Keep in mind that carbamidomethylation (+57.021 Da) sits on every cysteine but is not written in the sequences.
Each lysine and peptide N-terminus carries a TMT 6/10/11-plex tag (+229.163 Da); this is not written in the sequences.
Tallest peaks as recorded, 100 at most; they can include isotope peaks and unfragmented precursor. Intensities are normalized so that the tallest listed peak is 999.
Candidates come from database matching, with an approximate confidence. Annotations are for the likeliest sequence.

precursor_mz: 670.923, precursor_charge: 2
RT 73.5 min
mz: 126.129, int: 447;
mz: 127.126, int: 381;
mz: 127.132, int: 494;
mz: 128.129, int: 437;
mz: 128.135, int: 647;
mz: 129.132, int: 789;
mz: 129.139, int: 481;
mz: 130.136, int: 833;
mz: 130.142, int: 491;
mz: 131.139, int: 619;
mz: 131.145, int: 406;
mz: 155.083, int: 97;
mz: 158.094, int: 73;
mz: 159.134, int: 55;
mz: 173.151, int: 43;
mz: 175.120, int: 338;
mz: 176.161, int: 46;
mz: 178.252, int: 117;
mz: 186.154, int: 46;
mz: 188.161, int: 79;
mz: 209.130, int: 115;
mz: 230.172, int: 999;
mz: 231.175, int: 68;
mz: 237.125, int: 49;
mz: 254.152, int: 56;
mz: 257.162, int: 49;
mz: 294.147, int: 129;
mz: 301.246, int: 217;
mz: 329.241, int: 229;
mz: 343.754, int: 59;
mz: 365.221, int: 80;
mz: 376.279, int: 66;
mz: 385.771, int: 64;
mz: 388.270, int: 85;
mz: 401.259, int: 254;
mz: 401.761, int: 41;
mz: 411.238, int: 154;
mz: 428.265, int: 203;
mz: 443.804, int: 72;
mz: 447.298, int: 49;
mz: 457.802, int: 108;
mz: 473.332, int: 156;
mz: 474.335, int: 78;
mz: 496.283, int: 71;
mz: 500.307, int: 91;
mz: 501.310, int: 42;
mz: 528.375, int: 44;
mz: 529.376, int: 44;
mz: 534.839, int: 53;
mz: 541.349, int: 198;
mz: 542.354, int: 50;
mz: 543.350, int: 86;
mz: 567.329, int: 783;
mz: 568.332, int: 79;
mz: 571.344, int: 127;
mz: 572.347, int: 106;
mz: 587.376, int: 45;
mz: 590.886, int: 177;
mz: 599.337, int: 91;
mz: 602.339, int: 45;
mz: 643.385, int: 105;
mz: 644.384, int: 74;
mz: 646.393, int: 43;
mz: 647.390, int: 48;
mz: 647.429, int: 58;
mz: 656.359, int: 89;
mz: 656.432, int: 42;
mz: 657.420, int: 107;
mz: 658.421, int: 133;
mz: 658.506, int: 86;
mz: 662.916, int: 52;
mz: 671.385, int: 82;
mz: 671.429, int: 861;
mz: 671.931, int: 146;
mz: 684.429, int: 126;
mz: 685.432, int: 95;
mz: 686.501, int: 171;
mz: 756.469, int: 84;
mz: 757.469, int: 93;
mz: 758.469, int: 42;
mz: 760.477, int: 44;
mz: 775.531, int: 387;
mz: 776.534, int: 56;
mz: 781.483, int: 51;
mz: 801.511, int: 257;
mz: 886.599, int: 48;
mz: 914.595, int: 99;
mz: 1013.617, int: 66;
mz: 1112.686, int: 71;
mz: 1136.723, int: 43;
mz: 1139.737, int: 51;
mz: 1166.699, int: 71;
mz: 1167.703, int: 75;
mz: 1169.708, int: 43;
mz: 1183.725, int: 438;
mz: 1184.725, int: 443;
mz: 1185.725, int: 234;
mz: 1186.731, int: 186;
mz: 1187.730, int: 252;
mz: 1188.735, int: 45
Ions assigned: 376.279 = y1, 473.332 = y2, 657.420 = y4, 329.241 = b1, 500.307 = b3, 571.344 = b4, 684.429 = b5, 781.483 = b6, 542.354 = y3-18, 301.246 = a1, 543.350 = a4, 656.432 = a5, 230.172 = whole tag, 126.129 = tag reporter, 127.126 = tag reporter, 127.132 = tag reporter, 128.129 = tag reporter, 128.135 = tag reporter, 129.132 = tag reporter, 129.139 = tag reporter, 130.136 = tag reporter, 130.142 = tag reporter, 131.139 = tag reporter, 131.145 = tag reporter, 231.175 = whole tag+i, 474.335 = y2+i, 501.310 = b3+i, 685.432 = b5+i
Peptide: VGNAIPSPK (confidence 90%)
Modifications: only the fixed ones
Measured neutral mass: 1339.831 Da
Stretches of unproven order: G2-N3

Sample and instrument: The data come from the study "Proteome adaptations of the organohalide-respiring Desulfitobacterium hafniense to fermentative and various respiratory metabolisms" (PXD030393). Species: Desulfitobacterium hafniense DCB-2. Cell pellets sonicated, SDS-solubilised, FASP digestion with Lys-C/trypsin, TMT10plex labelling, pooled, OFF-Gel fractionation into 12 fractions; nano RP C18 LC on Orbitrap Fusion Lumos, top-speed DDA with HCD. Sample conditions: strain: DCB-2; material: cells; extract: OFF-Gel peptide fraction; fraction: 12. Peptides were generated by digestion with trypsin. Which instrument and fragmentation? Orbitrap Fusion Lumos and HCD.